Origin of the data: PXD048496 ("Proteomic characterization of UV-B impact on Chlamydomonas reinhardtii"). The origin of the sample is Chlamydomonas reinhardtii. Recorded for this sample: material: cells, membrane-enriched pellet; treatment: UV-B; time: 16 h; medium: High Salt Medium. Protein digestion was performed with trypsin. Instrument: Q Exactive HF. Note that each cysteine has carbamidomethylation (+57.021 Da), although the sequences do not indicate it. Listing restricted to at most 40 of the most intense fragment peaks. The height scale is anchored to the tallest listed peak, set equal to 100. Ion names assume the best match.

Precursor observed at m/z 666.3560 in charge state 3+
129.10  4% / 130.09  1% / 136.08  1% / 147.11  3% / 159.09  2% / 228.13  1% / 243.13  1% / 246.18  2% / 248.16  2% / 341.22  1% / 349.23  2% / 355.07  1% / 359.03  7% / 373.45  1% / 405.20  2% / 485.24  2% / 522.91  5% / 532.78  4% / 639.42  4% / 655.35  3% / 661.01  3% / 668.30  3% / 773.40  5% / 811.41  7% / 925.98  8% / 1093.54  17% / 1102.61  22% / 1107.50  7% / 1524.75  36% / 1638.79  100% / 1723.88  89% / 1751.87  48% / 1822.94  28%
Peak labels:
y1	147.11
y2	246.18
b4	485.24
b6	655.35
b10 2+	532.78
b14	1524.75
b15	1638.79
b16	1751.87
b17 2+	925.98
y1-H2O	129.10
y1-NH3	130.09
y17-H2O	1822.94
a16	1723.88
internal NL	228.13
Best match: RAQEAVVN(-17.03)GRPFSENLVK
Posterior probability: 0.35
Alternative assignments: anything else 0.65